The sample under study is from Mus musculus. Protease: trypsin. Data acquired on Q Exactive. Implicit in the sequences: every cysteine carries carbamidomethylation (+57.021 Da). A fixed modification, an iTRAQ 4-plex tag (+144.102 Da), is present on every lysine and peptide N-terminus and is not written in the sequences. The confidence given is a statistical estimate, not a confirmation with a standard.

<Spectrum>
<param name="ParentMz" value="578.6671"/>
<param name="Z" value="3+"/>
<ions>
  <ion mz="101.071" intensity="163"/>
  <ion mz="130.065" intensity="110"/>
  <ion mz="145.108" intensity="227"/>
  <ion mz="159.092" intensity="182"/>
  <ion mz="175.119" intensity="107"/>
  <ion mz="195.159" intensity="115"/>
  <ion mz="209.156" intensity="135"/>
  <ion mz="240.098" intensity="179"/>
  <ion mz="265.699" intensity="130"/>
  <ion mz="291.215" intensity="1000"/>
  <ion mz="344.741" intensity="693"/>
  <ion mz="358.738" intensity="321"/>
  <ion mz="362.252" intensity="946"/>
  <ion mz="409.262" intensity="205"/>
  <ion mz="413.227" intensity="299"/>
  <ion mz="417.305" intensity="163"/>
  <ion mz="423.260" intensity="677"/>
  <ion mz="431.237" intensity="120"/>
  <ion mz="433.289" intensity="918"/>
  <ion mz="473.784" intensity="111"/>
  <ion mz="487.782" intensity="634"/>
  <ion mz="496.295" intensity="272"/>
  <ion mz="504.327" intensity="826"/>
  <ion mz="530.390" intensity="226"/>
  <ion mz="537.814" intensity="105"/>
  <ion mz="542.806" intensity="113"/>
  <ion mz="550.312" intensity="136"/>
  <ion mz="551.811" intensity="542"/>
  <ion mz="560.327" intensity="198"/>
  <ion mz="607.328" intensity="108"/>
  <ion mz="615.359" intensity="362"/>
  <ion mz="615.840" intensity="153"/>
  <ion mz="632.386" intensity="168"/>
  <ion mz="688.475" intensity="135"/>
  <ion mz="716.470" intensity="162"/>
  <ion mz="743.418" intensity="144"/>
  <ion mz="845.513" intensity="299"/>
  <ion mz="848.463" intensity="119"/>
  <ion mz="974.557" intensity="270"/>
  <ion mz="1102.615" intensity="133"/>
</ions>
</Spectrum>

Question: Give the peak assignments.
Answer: y1 (291.215); y2 (362.252); y3 (433.289); y4 (504.327); y5 (632.386); b1 (417.305); b1^2 (209.156); b2 (530.390); b2^2 (265.699); b3 (716.470); b3^2 (358.738); b4 (845.513); b4^2 (423.260); b5 (974.557); b5^2 (487.782); b6 (1102.615); b6^2 (551.811); b7^2 (615.840); y5-NH3 (615.359); y6-NH3 (743.418); b6-H2O^2 (542.806); b7-NH3^2 (607.328); a3 (688.475); Imm-Q (101.071); Imm-W (159.092); cleaved tag (145.108)

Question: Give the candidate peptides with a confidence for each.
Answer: KLWEEQQAAAK
Match probability: 99%
Lower-ranked matches: -

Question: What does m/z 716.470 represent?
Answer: That's b3 at m/z 716.470, in other words the first 3 residues (KLW), charge 1+.

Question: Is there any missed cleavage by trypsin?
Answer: missed=1; after K1.